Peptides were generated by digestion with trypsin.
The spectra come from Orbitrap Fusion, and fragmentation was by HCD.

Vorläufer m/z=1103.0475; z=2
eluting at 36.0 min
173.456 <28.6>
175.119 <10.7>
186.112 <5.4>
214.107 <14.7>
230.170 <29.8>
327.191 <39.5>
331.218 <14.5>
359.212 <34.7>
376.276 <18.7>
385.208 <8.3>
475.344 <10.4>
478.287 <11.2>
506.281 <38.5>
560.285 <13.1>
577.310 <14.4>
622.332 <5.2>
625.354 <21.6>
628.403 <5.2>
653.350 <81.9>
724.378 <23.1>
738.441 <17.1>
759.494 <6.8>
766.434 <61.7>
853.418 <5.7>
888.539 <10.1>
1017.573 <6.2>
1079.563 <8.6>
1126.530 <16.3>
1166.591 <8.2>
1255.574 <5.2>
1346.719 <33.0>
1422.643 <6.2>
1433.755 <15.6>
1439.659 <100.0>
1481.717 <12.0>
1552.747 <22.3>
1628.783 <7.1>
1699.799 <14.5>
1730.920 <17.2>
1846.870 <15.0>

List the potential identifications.
(tmt)-EFFLPSESWEFPGFTR, 0.99

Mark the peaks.
y12	1439.659
b3	653.350
b4	766.434
b2	506.281
b1	359.212
cleaved tag	230.170
y6	724.378
y13	1552.747
a3	625.354
a4	738.441
y9	1126.530
y15	1846.870
y14	1699.799
a1	331.218
y5	577.310
y5-NH3	560.285
b10	1481.717
a2	478.287
y1	175.119
b7	1079.563
b8	1166.591
b11	1628.783
y12-NH3	1422.643
y7	853.418
y10	1255.574

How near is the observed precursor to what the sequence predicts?
Compared with the calculated m/z (1103.0463), the error amounts to +1.0 ppm.

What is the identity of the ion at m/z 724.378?
m/z 724.378 is assigned as y6, that is, the last 6 residues (FPGFTR), charge 1+.

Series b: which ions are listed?
b1, b2, b3, b4, b7, b8, b10 and b11.

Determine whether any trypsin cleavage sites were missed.
The peptide contains none.